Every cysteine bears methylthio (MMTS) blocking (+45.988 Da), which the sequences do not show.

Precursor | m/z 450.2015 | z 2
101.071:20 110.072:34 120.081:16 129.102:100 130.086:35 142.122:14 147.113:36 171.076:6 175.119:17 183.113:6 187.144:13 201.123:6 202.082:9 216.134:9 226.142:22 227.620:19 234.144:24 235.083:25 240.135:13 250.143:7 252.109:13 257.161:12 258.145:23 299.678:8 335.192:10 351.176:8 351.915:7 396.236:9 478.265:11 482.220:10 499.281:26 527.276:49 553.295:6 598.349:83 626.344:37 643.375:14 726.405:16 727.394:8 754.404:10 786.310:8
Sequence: ITSNCTSK
Conf.: fairly high
Calculated monoisotopic mass: 898.3888 Da
Precursor mass error: -0.4 ppm
Backbone bonds with an ion: 4 of 7
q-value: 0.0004
Neutral mass: 898.388 Da
Cleavage: one end was not made by the enzyme
Residues whose order the peaks leave open: T2-C5
Fragment annotation:
m/z 129.10: y(1)-H2O
m/z 130.09: y(1)-NH3
m/z 147.11: y(1)
m/z 187.14: a(2)
m/z 216.13: y(2)-H2O
m/z 234.14: y(2)
m/z 335.19: y(3)
m/z 786.31: y(7)

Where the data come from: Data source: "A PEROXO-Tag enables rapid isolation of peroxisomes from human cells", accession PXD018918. Species sampled: Homo sapiens. The sample: strain: HEK293T; material: whole-cell lysate; extract: none (whole-cell digest); pool: Control-PEROXO and HA-PEROXO cells combined, high pH fractionated. Proteins were cut into peptides with trypsin. Instrument = Q Exactive HF-X.